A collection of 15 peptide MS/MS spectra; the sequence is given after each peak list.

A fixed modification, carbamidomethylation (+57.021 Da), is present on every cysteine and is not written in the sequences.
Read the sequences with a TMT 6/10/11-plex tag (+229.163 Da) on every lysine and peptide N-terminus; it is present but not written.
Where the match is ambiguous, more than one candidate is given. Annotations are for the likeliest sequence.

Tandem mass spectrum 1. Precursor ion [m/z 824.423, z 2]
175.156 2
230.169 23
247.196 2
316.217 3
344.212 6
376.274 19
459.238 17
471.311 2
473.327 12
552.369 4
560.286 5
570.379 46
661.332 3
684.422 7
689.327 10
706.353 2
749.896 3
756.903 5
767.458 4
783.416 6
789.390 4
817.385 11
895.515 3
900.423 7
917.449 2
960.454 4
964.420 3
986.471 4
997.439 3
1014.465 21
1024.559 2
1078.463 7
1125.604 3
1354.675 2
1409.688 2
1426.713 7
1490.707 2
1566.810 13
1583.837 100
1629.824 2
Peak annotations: intact tag = 230.169, a1 = 316.217, b1 = 344.212, y1 = 376.274, b2 = 459.238, y2 = 473.327, y3-H2O = 552.369, b3 = 560.286, y3 = 570.379, a4 = 661.332, y4 = 684.422, b4 = 689.327, y5-CH4SO = 767.458, a5 = 789.390, b5 = 817.385, y6-CH4SO = 895.515, b6-CH4SO = 900.423, b6 = 964.420, b7-CH4SO = 1014.465, y7-CH4SO = 1024.559, b7 = 1078.463, y8-CH4SO = 1125.604
Proposed peptide: NDTEQM[Oxidation]NPPK, high
Share of listed intensity explained: 57% | Cleavages seen: 9 of 9 | Precursor neutral mass: 1646.831 Da

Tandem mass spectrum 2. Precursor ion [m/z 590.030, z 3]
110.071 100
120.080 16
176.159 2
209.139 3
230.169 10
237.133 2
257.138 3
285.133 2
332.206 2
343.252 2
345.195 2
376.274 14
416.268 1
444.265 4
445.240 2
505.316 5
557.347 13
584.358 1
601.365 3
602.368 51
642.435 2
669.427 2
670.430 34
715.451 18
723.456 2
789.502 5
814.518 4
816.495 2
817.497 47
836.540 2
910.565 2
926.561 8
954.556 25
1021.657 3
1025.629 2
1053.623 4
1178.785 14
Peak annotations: imm H = 110.071, imm F = 120.080, HV-CO internal = 209.139, intact tag = 230.169, HV internal = 237.133, FH-CO internal = 257.138, FH internal = 285.133, b1 = 345.195, y1 = 376.274, a2 = 416.268, b2 = 444.265, y2 = 505.316, b3 = 557.347, parent-NH3+++ = 584.358, y3 = 602.368, a4 = 642.435, b4 = 670.430, y4 = 715.451, a5 = 789.502, y5 = 814.518, b5 = 817.497, a6 = 926.561, b6 = 954.556, a7 = 1025.629, b7 = 1053.623
Proposed peptide: DVLLFHVLPEK, high
Share of listed intensity explained: 91% | Cleavages seen: 10 of 10 | Protein match: FAS1 domain-containing protein (NEMVEDRAFT_v1g238669, A7RJ38) | Species: Nematostella vectensis | Precursor neutral mass: 1767.068 Da

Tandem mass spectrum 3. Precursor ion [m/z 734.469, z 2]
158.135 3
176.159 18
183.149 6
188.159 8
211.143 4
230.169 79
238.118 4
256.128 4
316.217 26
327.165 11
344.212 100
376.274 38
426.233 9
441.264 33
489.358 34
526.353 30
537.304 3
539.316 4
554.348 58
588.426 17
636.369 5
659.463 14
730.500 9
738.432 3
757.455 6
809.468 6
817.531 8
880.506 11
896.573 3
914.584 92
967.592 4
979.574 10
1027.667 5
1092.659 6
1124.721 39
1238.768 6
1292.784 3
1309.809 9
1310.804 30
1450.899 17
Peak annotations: PL-CO internal = 183.149, PL internal = 211.143, intact tag = 230.169, PSA-H2O internal = 238.118, PSA internal = 256.128, a1 = 316.217, PSAA internal = 327.165, b1 = 344.212, y1 = 376.274, PSAAV internal = 426.233, b2 = 441.264, y2 = 489.358, a3 = 526.353, PLPSAA internal = 537.304, PSAAVL internal = 539.316, b3 = 554.348, y3 = 588.426, y4 = 659.463, y5 = 730.500, b5 = 738.432, b6 = 809.468, y6 = 817.531, b7 = 880.506, y7-H2O = 896.573, y7 = 914.584, b8 = 979.574, y8 = 1027.667, b9 = 1092.659, y9 = 1124.721
Proposed peptide: NPLPSAAVLK, high
Share of listed intensity explained: 86% | Cleavages seen: 9 of 9 | Protein match: Thypedin (NEMVEDRAFT_v1g238389, A7RHW3) | Species: Nematostella vectensis | Precursor neutral mass: 1466.923 Da

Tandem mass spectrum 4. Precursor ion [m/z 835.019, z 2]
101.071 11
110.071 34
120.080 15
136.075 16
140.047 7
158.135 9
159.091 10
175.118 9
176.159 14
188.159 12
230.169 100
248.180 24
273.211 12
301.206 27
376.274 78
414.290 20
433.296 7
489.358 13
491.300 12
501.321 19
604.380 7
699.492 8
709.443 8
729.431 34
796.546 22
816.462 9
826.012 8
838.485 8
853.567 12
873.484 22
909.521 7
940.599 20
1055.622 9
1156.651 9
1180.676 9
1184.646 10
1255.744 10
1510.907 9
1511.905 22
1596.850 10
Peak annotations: intact tag = 230.169, a1 = 273.211, b1 = 301.206, y1 = 376.274, b2 = 414.290, y2 = 489.358, b3 = 501.321, y4 = 699.492, b5 = 729.431, y5 = 796.546, b6 = 816.462, parent-H2O++ = 826.012, y6 = 853.567, b7 = 873.484, y7 = 940.599, y8 = 1055.622, b10 = 1180.676, y10 = 1255.744
Proposed peptide: ALSLDSGPPLIK, high
Share of listed intensity explained: 62% | Cleavages seen: 10 of 11 | Protein match: D-serine dehydratase-like domain-containing protein (NEMVEDRAFT_v1g216488, A7SRW6) | Species: Nematostella vectensis | Precursor neutral mass: 1668.023 Da

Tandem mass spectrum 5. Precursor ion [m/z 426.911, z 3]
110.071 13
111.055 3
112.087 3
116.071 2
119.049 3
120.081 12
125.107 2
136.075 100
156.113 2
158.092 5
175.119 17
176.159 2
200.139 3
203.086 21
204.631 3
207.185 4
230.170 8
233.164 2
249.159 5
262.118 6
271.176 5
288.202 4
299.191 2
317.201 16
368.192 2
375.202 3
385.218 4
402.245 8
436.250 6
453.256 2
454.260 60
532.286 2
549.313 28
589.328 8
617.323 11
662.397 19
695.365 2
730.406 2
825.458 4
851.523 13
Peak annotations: imm H = 110.071, imm R-NH3 = 112.087, imm F = 120.081, imm Y = 136.075, y1-NH3 = 158.092, y1 = 175.119, intact tag = 230.170, FN internal = 262.118, y2-NH3 = 271.176, y2 = 288.202, b1 = 317.201, LFN internal = 375.202, y3-NH3 = 385.218, y3 = 402.245, b2-H2O = 436.250, b2 = 454.260, y4-NH3 = 532.286, y4 = 549.313, a3 = 589.328, b3 = 617.323, y5 = 662.397, b4 = 730.406, y6 = 825.458
Proposed peptide: SHYLFNLR, high
Share of listed intensity explained: 83% | Cleavages seen: 7 of 7 | Protein match: Dynein axonemal heavy chain 7 (NEMVEDRAFT_v1g161999, A7RRR2) | Species: Nematostella vectensis | Precursor neutral mass: 1277.711 Da

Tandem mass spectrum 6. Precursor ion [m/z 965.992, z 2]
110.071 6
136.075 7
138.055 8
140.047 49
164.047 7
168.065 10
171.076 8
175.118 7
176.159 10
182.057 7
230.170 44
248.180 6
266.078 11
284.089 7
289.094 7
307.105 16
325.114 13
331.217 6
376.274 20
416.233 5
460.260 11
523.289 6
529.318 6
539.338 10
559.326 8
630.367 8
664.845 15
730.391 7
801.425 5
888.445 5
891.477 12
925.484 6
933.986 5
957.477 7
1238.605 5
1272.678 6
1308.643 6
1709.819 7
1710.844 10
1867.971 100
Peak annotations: imm Y = 136.075, intact tag = 230.170, b1 = 331.217, y1 = 376.274, b2 = 460.260, y2 = 539.338, b3 = 559.326, b4 = 630.367, b6 = 888.445, parent-CH4SO++ = 933.986, parent-NH3++ = 957.477, y9-CH4SO = 1308.643
Proposed peptide: TEVAEEM[Oxidation]EVEYK, high
Share of listed intensity explained: 28% | Cleavages seen: 7 of 11 | Protein match: MACPF domain-containing protein (NEMVEDRAFT_v1g196263, A7RF41) | Species: Nematostella vectensis | Precursor neutral mass: 1929.969 Da

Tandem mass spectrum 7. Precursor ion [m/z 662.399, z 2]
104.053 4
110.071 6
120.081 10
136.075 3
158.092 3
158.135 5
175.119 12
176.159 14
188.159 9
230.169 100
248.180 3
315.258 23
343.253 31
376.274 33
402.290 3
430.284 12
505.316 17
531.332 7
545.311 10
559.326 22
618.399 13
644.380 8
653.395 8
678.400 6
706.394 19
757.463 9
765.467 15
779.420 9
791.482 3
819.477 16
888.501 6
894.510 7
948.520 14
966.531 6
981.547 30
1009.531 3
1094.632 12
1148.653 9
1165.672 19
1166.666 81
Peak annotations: imm F = 120.081, intact tag = 230.169, a1 = 315.258, b1 = 343.253, y1 = 376.274, y2 = 505.316, a3 = 531.332, b3 = 559.326, y3 = 618.399, parent-H2O++ = 653.395, a4 = 678.400, b4 = 706.394, y4 = 765.467, a5 = 791.482, b5 = 819.477, b6 = 948.520, y6 = 981.547
Proposed peptide: LTDFIEK, fairly high
Share of listed intensity explained: 59% | Cleavages seen: 5 of 6 | Precursor neutral mass: 1322.783 Da

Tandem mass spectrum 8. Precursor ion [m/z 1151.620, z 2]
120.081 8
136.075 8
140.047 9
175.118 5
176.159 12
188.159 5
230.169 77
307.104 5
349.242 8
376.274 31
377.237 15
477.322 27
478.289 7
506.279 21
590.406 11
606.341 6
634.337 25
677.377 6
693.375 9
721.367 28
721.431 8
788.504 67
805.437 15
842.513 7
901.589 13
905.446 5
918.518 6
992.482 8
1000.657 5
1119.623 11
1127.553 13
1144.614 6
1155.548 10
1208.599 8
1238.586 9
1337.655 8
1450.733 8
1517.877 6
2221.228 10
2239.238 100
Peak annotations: imm F = 120.081, imm Y = 136.075, intact tag = 230.169, a1 = 349.242, y1 = 376.274, b1 = 377.237, y2 = 477.322, a2 = 478.289, b2 = 506.279, y3 = 590.406, a3 = 606.341, b3 = 634.337, a4 = 693.375, b4 = 721.367, y5 = 788.504, y6 = 901.589, b6 = 905.446, b7 = 992.482, y7 = 1000.657, parent-CH4SO++ = 1119.623, a8 = 1127.553, b8 = 1155.548, b9-CH4SO = 1238.586, b10-CH4SO = 1337.655, b11-CH4SO = 1450.733, y12-CH4SO = 1517.877
Proposed peptide: FEQSPSSYM[Oxidation]VLPTLTK, high
Share of listed intensity explained: 69% | Cleavages seen: 13 of 15 | Precursor neutral mass: 2301.225 Da

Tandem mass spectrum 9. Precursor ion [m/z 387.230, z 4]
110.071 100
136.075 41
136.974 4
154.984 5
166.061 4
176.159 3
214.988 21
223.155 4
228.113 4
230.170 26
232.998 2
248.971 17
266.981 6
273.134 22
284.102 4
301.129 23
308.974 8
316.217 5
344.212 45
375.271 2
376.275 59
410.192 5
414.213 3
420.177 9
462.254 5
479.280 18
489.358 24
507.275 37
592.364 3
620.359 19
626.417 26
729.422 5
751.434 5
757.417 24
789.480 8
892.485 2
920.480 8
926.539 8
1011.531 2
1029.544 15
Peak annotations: imm H = 110.071, imm Y = 136.075, intact tag = 230.170, HY-CO internal = 273.134, HY internal = 301.129, a1 = 316.217, b1 = 344.212, y1 = 376.275, YLH internal = 414.213, a2 = 479.280, y2 = 489.358, b2 = 507.275, a3 = 592.364, b3 = 620.359, y3 = 626.417, a4 = 729.422, b4 = 757.417, y4 = 789.480, a5 = 892.485, b5 = 920.480, y5 = 926.539
Proposed peptide: NYLHYHIK, high
Share of listed intensity explained: 80% | Cleavages seen: 7 of 7 | Protein match: Arp2/3 complex 34 kDa subunit (NEMVEDRAFT_v1g241492, A7RY65) | Species: Nematostella vectensis | Precursor neutral mass: 1544.891 Da

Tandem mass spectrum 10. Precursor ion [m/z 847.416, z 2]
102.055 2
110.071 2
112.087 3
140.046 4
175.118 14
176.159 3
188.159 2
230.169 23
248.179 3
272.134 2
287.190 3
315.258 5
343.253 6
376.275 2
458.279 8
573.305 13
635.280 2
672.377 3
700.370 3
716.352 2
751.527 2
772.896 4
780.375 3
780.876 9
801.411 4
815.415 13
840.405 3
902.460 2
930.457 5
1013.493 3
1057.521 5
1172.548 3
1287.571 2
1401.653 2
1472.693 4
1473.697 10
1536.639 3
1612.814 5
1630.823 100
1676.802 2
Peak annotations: imm E = 102.055, imm R-NH3 = 112.087, y1 = 175.118, intact tag = 230.169, y2-NH3 = 272.134, a1 = 315.258, b1 = 343.253, b2 = 458.279, b3 = 573.305, b4 = 672.377, y6-CH4SO = 700.370, b5 = 801.411, parent-CH4SO++ = 815.415, a6 = 902.460, b6 = 930.457, b7-CH4SO = 1013.493, y9-CH4SO = 1057.521, y10-CH4SO = 1172.548, y11-CH4SO = 1287.571
Proposed peptide: LDDVEEM[Oxidation]LTNNR, high
Share of listed intensity explained: 40% | Cleavages seen: 7 of 11 | Protein match: Complex I-49kD (NEMVEDRAFT_v1g110807, A7SAD2) | Species: Nematostella vectensis | Precursor neutral mass: 1692.817 Da

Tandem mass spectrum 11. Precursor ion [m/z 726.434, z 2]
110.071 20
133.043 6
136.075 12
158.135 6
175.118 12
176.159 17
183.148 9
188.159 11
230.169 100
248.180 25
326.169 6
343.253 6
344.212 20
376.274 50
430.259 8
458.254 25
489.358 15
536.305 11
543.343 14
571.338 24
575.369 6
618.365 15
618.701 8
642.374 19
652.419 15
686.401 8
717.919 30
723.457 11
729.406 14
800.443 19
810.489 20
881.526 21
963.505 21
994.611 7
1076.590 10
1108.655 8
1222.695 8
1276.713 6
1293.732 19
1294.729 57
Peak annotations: imm Y = 136.075, intact tag = 230.169, b1 = 344.212, y1 = 376.274, a2 = 430.259, b2 = 458.254, y2 = 489.358, a3 = 543.343, b3 = 571.338, b4 = 642.374, y3 = 652.419, parent-NH3++ = 717.919, y4 = 723.457, b5 = 729.406, b6 = 800.443, y5 = 810.489, y6 = 881.526, b7 = 963.505, y7 = 994.611, b8 = 1076.590, y8 = 1108.655
Proposed peptide: NNLASAYLK, high
Share of listed intensity explained: 64% | Cleavages seen: 8 of 8 | Protein match: Kinesin light chain (NEMVEDRAFT_v1g164652, A7RZV0) | Species: Nematostella vectensis | Precursor neutral mass: 1450.853 Da

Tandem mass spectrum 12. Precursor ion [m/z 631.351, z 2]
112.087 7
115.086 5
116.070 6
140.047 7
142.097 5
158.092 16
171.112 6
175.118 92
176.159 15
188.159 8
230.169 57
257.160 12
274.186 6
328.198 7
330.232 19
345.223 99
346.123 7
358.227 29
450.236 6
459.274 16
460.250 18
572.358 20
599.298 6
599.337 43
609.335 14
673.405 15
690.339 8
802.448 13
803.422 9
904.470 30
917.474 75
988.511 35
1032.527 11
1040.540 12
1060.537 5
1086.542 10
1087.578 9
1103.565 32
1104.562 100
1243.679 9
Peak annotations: imm R-NH3 = 112.087, y1-NH3 = 158.092, AV internal = 171.112, y1 = 175.118, intact tag = 230.169, y2-NH3 = 257.160, y2 = 274.186, y3-NH3 = 328.198, a1 = 330.232, y3 = 345.223, TED internal = 346.123, b1 = 358.227, b2 = 459.274, y4 = 460.250, b3 = 572.358, b4 = 673.405, y6 = 690.339, b5 = 802.448, y7 = 803.422, y8 = 904.470, b6 = 917.474, b7 = 988.511, b8 = 1087.578
Proposed peptide: QTLTEDAVR, high
Share of listed intensity explained: 67% | Cleavages seen: 8 of 8 | Precursor neutral mass: 1260.687 Da

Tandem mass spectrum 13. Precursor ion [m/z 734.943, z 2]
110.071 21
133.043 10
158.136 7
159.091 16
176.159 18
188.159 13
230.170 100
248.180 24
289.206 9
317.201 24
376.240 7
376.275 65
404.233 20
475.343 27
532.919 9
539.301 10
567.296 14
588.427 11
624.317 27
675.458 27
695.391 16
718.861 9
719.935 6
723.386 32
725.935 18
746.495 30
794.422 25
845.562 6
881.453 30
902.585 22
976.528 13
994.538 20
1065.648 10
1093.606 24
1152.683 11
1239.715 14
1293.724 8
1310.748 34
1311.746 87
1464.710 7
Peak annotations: intact tag = 230.170, a1 = 289.206, b1 = 317.201, a2 = 376.240, y1 = 376.275, b2 = 404.233, y2 = 475.343, a3 = 539.301, b3 = 567.296, y3 = 588.427, b4 = 624.317, y4 = 675.458, a5 = 695.391, b5 = 723.386, parent-H2O++ = 725.935, y5 = 746.495, b6 = 794.422, y6 = 845.562, b7 = 881.453, y7 = 902.585, b8-H2O = 976.528, b8 = 994.538, y8 = 1065.648, b9 = 1093.606, y9 = 1152.683
Proposed peptide: SSYGVASLVK, high
Share of listed intensity explained: 68% | Cleavages seen: 9 of 9 | Protein match: VWFA domain-containing protein (NEMVEDRAFT_v1g207953, A7S7E3) | Species: Nematostella vectensis | Precursor neutral mass: 1467.871 Da

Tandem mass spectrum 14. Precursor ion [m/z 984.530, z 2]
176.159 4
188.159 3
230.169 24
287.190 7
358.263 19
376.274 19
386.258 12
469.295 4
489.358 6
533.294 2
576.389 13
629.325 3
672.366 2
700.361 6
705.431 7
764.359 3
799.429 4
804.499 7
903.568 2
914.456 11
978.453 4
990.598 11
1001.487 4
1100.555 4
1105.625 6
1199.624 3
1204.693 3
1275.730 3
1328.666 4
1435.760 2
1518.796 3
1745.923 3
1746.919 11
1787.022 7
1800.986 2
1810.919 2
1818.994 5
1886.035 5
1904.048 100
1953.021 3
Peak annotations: intact tag = 230.169, b1 = 287.190, a2 = 358.263, y1 = 376.274, b2 = 386.258, b3-CH4SO = 469.295, y2 = 489.358, b3 = 533.294, y3 = 576.389, b4-CH4SO = 629.325, b5-CH4SO = 700.361, y4 = 705.431, b5 = 764.359, b6-CH4SO = 799.429, y5 = 804.499, y6 = 903.568, b7-CH4SO = 914.456, b7 = 978.453, y7 = 990.598, b8-CH4SO = 1001.487, b9-CH4SO = 1100.555, y8 = 1105.625, b10-CH4SO = 1199.624, y9 = 1204.693, y10 = 1275.730, b11-CH4SO = 1328.666, y11 = 1435.760, y12-CH4SO = 1518.796
Proposed peptide: GVM[Oxidation]CAVDSVVESLK, high
Share of listed intensity explained: 57% | Cleavages seen: 13 of 13 | Protein match: Heat shock protein 60 (NEMVEDRAFT_v1g178049, A7RHS7) | Species: Nematostella vectensis | Precursor neutral mass: 1967.045 Da

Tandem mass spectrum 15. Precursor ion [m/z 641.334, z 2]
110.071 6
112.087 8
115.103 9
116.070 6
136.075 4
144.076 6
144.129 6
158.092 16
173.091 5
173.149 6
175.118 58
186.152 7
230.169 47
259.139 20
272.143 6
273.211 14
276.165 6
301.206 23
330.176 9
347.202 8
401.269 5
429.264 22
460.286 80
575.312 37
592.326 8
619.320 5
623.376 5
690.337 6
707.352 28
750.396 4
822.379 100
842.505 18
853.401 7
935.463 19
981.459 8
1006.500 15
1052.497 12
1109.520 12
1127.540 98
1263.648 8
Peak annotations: imm R-NH3 = 112.087, imm Y = 136.075, y1-NH3 = 158.092, AT internal = 173.091, y1 = 175.118, intact tag = 230.169, y2-NH3 = 259.139, a1 = 273.211, y2 = 276.165, b1 = 301.206, y3-NH3 = 330.176, y3 = 347.202, a2 = 401.269, b2 = 429.264, y4 = 460.286, y5 = 575.312, b3 = 592.326, y6 = 690.337, b4 = 707.352, b5 = 822.379, y7 = 853.401, b6 = 935.463, y8 = 981.459, b7 = 1006.500
Proposed peptide: AQYDDIATR, high
Share of listed intensity explained: 72% | Cleavages seen: 8 of 8 | Precursor neutral mass: 1280.653 Da

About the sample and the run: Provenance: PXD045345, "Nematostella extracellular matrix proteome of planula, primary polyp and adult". This sample is of Nematostella vectensis origin. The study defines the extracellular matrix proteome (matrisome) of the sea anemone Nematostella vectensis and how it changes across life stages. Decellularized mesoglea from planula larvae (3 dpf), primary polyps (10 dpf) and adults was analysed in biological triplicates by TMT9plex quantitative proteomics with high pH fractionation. Protein digestion was performed with trypsin. Which instrument? Q Exactive.